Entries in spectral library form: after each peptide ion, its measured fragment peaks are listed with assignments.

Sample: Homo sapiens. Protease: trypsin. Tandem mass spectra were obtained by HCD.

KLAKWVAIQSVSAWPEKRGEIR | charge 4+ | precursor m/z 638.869
129.103 → 40
130.065 → 9
136.076 → 13
157.134 → 10 "internal LA-CO"
159.092 → 21 "imm W"
159.113 → 7
175.119 → 12 "y1"
185.129 → 5 "internal LA"
200.140 → 4 "internal AK"
242.150 → 4 "internal IQ"
258.162 → 6
288.204 → 40 "y2"
313.224 → 8 "b3"
349.741 → 4
376.151 → 8
379.736 → 12 "y6^2"
385.259 → 11
433.290 → 4
441.322 → 6 "b4"
441.801 → 15
455.800 → 6 "b8^2"
474.267 → 4 "y4"
485.288 → 5 "internal AKWV"
492.785 → 17 "y8^2"
519.829 → 5 "b9^2"
542.290 → 7
542.625 → 14
554.343 → 5 "b10-H2O^2"
554.841 → 5 "b10-H2O^2+i"
563.343 → 4 "b10^2"
577.312 → 4 "y9-NH3^2"
585.825 → 19 "y9^2"
598.373 → 7
621.342 → 20 "y10^2"
627.401 → 4 "b5"
634.617 → 7 "p-NH3^4"
634.862 → 9 "p-NH3^4+i"
635.110 → 5 "p-NH3^4+2i"
656.351 → 6 "y11-NH3^2"
664.859 → 100 "y11^2"
669.415 → 5
714.393 → 30 "y12^2"
714.893 → 33 "y12^2+i"
726.466 → 8 "b6"
749.401 → 10 "y13-NH3^2"
757.908 → 93 "y13^2"
758.409 → 95 "y13^2+i"
797.505 → 19 "b7"
812.932 → 8 "y14-H2O^2"
813.426 → 32 "y14-NH3^2"
821.938 → 47 "y14^2"
822.438 → 54 "y14^2+i"
878.483 → 9 "y15^2"
878.981 → 13 "y15^2+i"
905.989 → 4
908.535 → 4
910.589 → 15 "b8"
914.001 → 13 "y16^2"
914.499 → 16 "y16^2+i"
964.034 → 5
967.533 → 8 "y8-NH3"
1041.513 → 6
1056.572 → 4 "y18^2"
1057.072 → 8 "y18^2+i"
Est. probability: 0.99

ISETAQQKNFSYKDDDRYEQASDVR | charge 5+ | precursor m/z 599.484
217.082 → 13
257.160 → 3 "y2-NH3"
274.187 → 100 "y2"
300.118 → 4 "internal SET-H2O"
318.129 → 6 "internal SET"
371.156 → 5
413.166 → 3
532.913 → 3 "y13^3"
546.888 → 4
547.252 → 4
562.278 → 5 "y9^2"
619.536 → 4
619.790 → 18 "y10^2"
641.549 → 4
641.800 → 5
662.558 → 4
666.812 → 14
667.062 → 15
675.340 → 3 "y6"
677.304 → 5 "y11^2"
694.569 → 9
694.820 → 14
695.071 → 10
699.072 → 12
699.323 → 17
699.573 → 15
703.314 → 3 "y17^3"
712.323 → 3
716.328 → 10
716.577 → 15
716.828 → 12
720.830 → 56
721.080 → 80
721.331 → 62
734.817 → 18 "y12^2"
746.012 → 4 "y18^3"
782.695 → 3
783.026 → 7
788.698 → 5 "y19^3"
797.686 → 6
798.864 → 10 "y13^2"
821.869 → 3
825.381 → 5
825.711 → 12
831.384 → 5 "y20^3"
834.697 → 4
840.700 → 6
855.064 → 9 "y21^3"
863.708 → 5
864.041 → 9
869.711 → 27
880.396 → 10 "y14^2"
883.073 → 3
888.746 → 15 "y22^3"
923.912 → 9 "y15^2"
965.393 → 3
997.445 → 4 "y16^2"
1037.445 → 3
1054.467 → 5 "y17^2"
1101.474 → 3
1145.502 → 3
1195.446 → 5
1196.027 → 4
1196.550 → 3
Est. probability: 0.99

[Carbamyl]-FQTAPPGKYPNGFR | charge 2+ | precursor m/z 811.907
120.081 → 5 "imm F"
129.102 → 13
147.113 → 4
163.087 → 4 "a1"
175.119 → 9 "y1"
191.082 → 6 "b1"
197.129 → 4
212.103 → 6 "internal PN"
215.139 → 4
225.124 → 6
243.134 → 6
261.156 → 6
276.134 → 10
301.187 → 5
312.156 → 4
319.140 → 14 "b2"
359.172 → 14
376.162 → 4
377.182 → 4
380.229 → 7 "internal PPGK"
385.151 → 4
402.177 → 31 "b3-H2O"
420.188 → 9 "b3"
473.214 → 9 "b4-H2O"
477.231 → 6
518.272 → 20 "y9^2"
566.799 → 55 "y10^2"
590.306 → 12 "y5"
753.368 → 10 "y6"
860.427 → 3
881.461 → 4 "y7"
894.469 → 4
938.486 → 8 "y8"
1007.532 → 4
1008.032 → 15
1035.537 → 32 "y9"
1064.573 → 5
1066.565 → 9
1081.655 → 5
1114.579 → 5
1115.561 → 12 "y10-NH3"
1132.590 → 100 "y10"
1203.629 → 13 "y11"
1304.675 → 11 "y12"
Est. probability: 0.99

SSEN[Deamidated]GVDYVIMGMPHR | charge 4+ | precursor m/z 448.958
102.056 → 13 "imm E"
104.054 → 21 "imm M"
110.072 → 14 "imm H"
113.072 → 5
119.050 → 7
120.082 → 53
129.066 → 8
129.103 → 14
130.087 → 7
136.077 → 100 "imm Y"
147.077 → 12 "a2"
147.114 → 12
157.062 → 7 "b2-H2O"
161.075 → 4 "internal MG-CO"
169.134 → 37
175.072 → 11 "b2"
175.120 → 34 "y1"
185.166 → 32 "internal VI-CO"
189.070 → 8 "internal MG"
199.072 → 5 "internal SE-H2O"
201.125 → 5
205.120 → 14 "y3^2"
213.161 → 11 "internal VI"
215.104 → 5 "internal VD"
217.082 → 5 "internal SE"
217.138 → 39 "internal IM-CO"
235.110 → 5
235.120 → 7 "internal PH"
235.145 → 18 "internal YV-CO"
245.133 → 8 "internal IM"
251.104 → 27 "internal DY-CO"
263.140 → 10 "internal YV"
272.126 → 7 "internal N[Deamidated]GV"
279.099 → 19 "internal DY"
284.090 → 8 "internal EN[Deamidated]G-H2O"
286.104 → 9 "b3-H2O"
302.101 → 6 "internal EN[Deamidated]G"
302.155 → 13 "internal IMG"
312.181 → 4 "y2"
328.692 → 7
355.163 → 12
364.672 → 18 "y6^2"
369.141 → 4
378.168 → 11 "internal VDY"
383.159 → 5
387.153 → 14 "internal N[Deamidated]GVD"
392.206 → 9 "y3-NH3"
409.233 → 67 "y3"
421.217 → 9 "y7^2"
430.278 → 4
457.220 → 6
458.155 → 6 "b5-H2O"
476.163 → 8 "b5"
477.321 → 5
498.184 → 6
516.196 → 5
540.275 → 8 "y4"
597.296 → 96 "y5"
639.368 → 6
656.376 → 4
690.258 → 9 "b7"
691.416 → 4
728.337 → 63 "y6"
841.420 → 14 "y7"
Est. probability: 0.99

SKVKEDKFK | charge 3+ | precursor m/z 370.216
84.081 → 37 "imm K-NH3"
86.097 → 3
102.055 → 2 "imm E"
110.071 → 3
112.087 → 6
120.081 → 3 "imm F"
129.102 → 100 "y1-H2O"
130.086 → 4 "y1-NH3"
147.112 → 7 "y1"
157.108 → 2
159.112 → 2
166.061 → 5
171.112 → 4
175.119 → 11
198.123 → 2 "b2-H2O"
199.107 → 3 "b2-NH3"
209.139 → 2
214.622 → 2
216.134 → 9 "b2"
220.108 → 4
228.170 → 4
237.134 → 7
240.133 → 2
269.154 → 6 "y4^2"
276.169 → 3 "y2-H2O"
294.180 → 5 "y2"
315.202 → 3 "b3"
320.679 → 20
324.671 → 3 "y5-H2O^2"
329.526 → 2
335.530 → 4
341.205 → 2 "y8^3"
343.527 → 2
344.186 → 2 "b6^2"
352.217 → 2
352.694 → 2
353.198 → 3
355.069 → 2
358.538 → 3
364.212 → 9 "p-H2O^3"
364.953 → 3
365.200 → 8
373.169 → 2 "internal KED"
380.205 → 2
388.717 → 3 "y6-H2O^2"
397.723 → 7 "y6^2"
408.234 → 2 "b7^2"
422.275 → 3 "y3"
438.252 → 6 "y7-H2O^2"
438.747 → 4 "y7-NH3^2"
440.239 → 2
447.257 → 23 "y7^2"
481.768 → 2 "b8^2"
486.597 → 2
490.772 → 5
503.292 → 17
511.305 → 6 "y8^2"
520.239 → 3 "internal EDKF"
537.301 → 5 "y4"
600.334 → 3
630.323 → 2
648.332 → 3 "y5-H2O"
666.344 → 13 "y5"
794.437 → 4 "y6"
Est. probability: 0.99